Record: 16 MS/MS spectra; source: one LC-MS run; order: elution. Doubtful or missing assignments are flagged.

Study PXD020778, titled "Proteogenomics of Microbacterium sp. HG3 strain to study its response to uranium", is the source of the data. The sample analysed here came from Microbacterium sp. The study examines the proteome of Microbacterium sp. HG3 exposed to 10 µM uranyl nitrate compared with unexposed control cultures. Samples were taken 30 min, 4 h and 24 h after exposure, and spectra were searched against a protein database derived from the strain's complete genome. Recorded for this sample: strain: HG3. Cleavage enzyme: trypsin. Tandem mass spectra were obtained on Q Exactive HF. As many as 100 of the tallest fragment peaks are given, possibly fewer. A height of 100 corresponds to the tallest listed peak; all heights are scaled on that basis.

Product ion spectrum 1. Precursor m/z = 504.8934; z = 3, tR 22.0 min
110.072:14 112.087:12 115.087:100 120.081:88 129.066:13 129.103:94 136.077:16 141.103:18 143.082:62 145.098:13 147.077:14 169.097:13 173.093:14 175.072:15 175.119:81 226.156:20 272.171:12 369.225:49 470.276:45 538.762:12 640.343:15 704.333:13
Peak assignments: 112.087 [immonium R-NH3], 115.087 [a2], 120.081 [immonium F], 143.082 [b2], 147.077 [int SS-CO], 175.072 [int SS], 175.119 [y1], 272.171 [y2], 369.225 [y3], 470.276 [y4], 640.343 [y6-CH4SO], 704.333 [y6]
Possible identities:
  AASSDTFESM[+15.9949]TPPR - 90%

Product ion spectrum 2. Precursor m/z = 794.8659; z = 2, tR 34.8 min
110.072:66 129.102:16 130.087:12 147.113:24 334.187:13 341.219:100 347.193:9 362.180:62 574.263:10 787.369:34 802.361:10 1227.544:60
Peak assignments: 110.072 [immonium H], 129.102 [y1-H2O], 130.087 [y1-NH3], 147.113 [y1], 334.187 [a3], 347.193 [y3], 362.180 [b3], 574.263 [b5], 787.369 [b7], 802.361 [y8], 1227.544 [y12]
Possible identities:
  [-17.0265]-QLHPDVNPGDDAAEK - 90%

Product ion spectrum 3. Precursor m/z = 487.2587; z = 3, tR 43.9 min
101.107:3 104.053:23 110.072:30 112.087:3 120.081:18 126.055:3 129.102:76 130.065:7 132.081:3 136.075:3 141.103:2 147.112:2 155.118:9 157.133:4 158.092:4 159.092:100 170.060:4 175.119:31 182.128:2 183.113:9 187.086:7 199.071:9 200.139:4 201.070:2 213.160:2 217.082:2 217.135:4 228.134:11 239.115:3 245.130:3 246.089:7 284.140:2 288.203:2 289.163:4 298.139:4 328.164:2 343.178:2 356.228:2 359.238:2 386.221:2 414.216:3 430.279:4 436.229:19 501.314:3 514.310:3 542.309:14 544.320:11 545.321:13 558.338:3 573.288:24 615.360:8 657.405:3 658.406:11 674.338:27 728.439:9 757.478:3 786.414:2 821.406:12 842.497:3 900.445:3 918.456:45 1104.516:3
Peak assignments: 101.107 [a1], 110.072 [immonium H], 112.087 [immonium R-NH3], 120.081 [b3-H2O++], 158.092 [y1-NH3], 159.092 [immonium W], 175.119 [y1], 182.128 [b2-H2O], 183.113 [b2-NH3], 200.139 [b2], 217.135 [int PF-CO], 228.134 [int AGV], 239.115 [int TH], 245.130 [int PF], 284.140 [int WP], 289.163 [y2], 343.178 [int GVW], 356.228 [b4], 414.216 [int AGVW], 436.229 [y3], 514.310 [a5], 542.309 [b5], 573.288 [y4], 674.338 [y5], 821.406 [y6], 900.445 [y7-H2O], 918.456 [y7]
Possible identities:
  KAGVWPFTHFNR - 99%

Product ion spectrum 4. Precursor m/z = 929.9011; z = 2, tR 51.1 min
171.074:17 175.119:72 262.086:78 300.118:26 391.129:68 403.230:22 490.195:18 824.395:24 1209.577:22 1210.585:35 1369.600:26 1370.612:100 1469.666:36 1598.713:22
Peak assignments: 175.119 [y1], 262.086 [b2], 391.129 [b3], 403.230 [y3], 490.195 [b4], 1209.577 [y11], 1369.600 [y12]
Possible identities:
  TC[+57.0215]EVC[+57.0215]GETVAYADIDR - 90%

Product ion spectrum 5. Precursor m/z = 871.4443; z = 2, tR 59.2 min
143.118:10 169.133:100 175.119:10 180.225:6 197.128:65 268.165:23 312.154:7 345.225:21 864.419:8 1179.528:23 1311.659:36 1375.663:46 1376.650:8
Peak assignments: 143.118 [a2], 175.119 [y1], 268.165 [b3], 312.154 [int PVD], 345.225 [y3], 864.419 [y8], 1179.528 [y11], 1311.659 [y13-CH4SO], 1375.663 [y13]
Possible identities:
  AVPVPVDAEGM[+15.9949]TVDGLR - 85%

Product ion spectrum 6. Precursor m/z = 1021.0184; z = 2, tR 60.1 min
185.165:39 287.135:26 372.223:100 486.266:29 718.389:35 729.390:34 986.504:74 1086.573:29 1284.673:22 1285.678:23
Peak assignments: 185.165 [a2], 287.135 [int TNA], 372.223 [y3], 486.266 [y4], 729.390 [y7], 986.504 [y9], 1284.673 [y12], 1285.678 [y12 M+1]
Possible identities:
  VITNAEEAQVAWAATNPQK - 90%

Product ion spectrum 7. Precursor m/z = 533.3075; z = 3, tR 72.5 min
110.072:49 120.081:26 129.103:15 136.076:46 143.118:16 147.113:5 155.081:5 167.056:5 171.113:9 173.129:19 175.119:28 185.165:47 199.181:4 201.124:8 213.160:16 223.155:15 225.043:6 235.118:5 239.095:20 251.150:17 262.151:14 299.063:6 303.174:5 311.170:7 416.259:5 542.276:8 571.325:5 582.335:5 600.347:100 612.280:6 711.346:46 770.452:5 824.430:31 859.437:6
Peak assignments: 120.081 [immonium F], 175.119 [y1], 185.165 [a2], 213.160 [b2], 303.174 [y2], 311.170 [int PAAA], 416.259 [y3], 571.325 [b6-H2O], 582.335 [y5-H2O], 600.347 [y5], 770.452 [y7]
Possible identities:
  LVFAGTPAAAVPSLQR - 90%

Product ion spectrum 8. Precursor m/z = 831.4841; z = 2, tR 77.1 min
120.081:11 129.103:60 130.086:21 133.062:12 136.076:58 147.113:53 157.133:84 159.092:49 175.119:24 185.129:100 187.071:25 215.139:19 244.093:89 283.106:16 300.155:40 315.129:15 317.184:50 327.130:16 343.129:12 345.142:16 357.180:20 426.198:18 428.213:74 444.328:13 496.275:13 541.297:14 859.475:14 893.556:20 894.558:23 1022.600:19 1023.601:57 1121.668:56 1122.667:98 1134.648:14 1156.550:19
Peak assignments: 129.103 [y1-H2O], 130.086 [y1-NH3], 147.113 [y1], 157.133 [a2], 185.129 [b2], 300.155 [b3], 315.129 [int ADQ], 428.213 [b4], 541.297 [b5], 893.556 [y9], 1022.600 [y10], 1121.668 [y11]
Possible identities:
  LADQIVEAGAHIIAIK - 90%

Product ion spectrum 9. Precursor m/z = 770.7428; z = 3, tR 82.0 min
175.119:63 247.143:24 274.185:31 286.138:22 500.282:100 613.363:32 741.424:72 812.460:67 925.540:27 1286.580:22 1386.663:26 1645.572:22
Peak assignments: 175.119 [y1], 274.185 [y2], 286.138 [b3], 500.282 [y4], 613.363 [y5], 741.424 [y6], 812.460 [y7], 925.540 [y8], 1286.580 [b13]
Possible identities:
  AVDVSGVHEFSTGVIAQLPEVR - 90%

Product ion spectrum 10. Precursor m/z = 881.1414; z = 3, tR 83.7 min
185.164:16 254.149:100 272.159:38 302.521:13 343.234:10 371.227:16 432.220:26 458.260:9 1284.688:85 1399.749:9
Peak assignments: 254.149 [b3-H2O], 272.159 [b3], 343.234 [a4], 371.227 [b4], 432.220 [y4], 1284.688 [y13]
Possible identities:
  GTLVLSSGIETLADPKGGSVIVDAADR - 60%

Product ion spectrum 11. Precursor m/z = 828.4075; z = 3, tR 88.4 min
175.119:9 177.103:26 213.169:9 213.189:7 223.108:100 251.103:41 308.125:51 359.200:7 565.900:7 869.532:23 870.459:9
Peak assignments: 175.119 [y1], 223.108 [a2], 251.103 [b2], 308.125 [b3], 359.200 [y3], 869.532 [y8]
Possible identities:
  SYGFSELEEGETVADVLAARPSR - 60%

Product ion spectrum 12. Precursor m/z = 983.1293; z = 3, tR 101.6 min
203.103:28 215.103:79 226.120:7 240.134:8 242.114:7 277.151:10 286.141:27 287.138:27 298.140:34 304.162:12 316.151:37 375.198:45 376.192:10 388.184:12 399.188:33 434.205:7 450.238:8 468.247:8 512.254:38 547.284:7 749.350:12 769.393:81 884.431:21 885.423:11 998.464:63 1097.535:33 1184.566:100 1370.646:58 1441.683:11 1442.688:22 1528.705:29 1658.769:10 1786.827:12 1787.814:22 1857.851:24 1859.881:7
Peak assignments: 203.103 [int TT], 215.103 [b2], 287.138 [y2-NH3], 298.140 [b3-H2O], 304.162 [y2], 316.151 [b3], 375.198 [y3], 376.192 [y7-H2O++], 388.184 [int TTGQ], 399.188 [b4-H2O], 434.205 [y8-NH3++], 512.254 [y4], 749.350 [b7], 769.393 [y7], 884.431 [y8], 998.464 [y9], 1097.535 [y10], 1184.566 [y11], 1370.646 [y12], 1441.683 [y13], 1528.705 [y14], 1857.851 [y17]
Possible identities:
  DVTTGQFLDIAEESAWSVNDGSLHAER - 99%

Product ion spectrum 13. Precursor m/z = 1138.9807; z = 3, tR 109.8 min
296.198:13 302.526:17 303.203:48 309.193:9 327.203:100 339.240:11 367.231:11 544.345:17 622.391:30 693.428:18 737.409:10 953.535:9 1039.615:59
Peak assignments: 296.198 [int PVV], 303.203 [y3], 309.193 [b3-H2O], 327.203 [b3], 367.231 [int PVVA], 544.345 [y6], 622.391 [b6], 693.428 [b7], 1039.615 [y11]
Possible identities:
  TPKPVVASGGISSLDDIAALRDLVPLGVEGAIVGK - 60%

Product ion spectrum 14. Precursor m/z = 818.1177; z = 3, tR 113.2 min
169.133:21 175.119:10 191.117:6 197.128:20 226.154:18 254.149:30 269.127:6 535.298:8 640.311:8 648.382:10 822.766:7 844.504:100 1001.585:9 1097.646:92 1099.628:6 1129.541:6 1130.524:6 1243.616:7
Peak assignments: 169.133 [int VP-CO], 175.119 [y1], 191.117 [a2], 197.128 [int VP], 254.149 [int PGV], 535.298 [y5], 648.382 [y6], 844.504 [y8], 1097.646 [y11]
Possible identities:
  FAPGNTAAQVDGLLPGVPVIGFVGR - 90%

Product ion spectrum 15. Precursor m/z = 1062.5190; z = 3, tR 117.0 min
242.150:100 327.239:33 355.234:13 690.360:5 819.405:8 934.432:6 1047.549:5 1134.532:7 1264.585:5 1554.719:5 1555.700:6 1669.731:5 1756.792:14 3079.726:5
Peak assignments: 242.150 [b3], 327.239 [a4], 355.234 [b4], 690.360 [y6], 819.405 [y7], 934.432 [y8], 1134.532 [y10], 1554.719 [y13], 1669.731 [y14], 1756.792 [y15]
Possible identities:
  LGALPLSGDNGAHLISDYQESLDEMAEAIR - 90%

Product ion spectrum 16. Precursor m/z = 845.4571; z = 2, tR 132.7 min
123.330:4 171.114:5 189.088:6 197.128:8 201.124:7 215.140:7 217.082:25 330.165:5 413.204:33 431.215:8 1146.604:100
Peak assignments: 189.088 [a2], 197.128 [int IT-H2O], 215.140 [int IT], 217.082 [b2], 330.165 [b3], 413.204 [b4-H2O], 431.215 [b4], 1146.604 [y10]
Possible identities:
  SEITIPTIIEMMVGR - 90%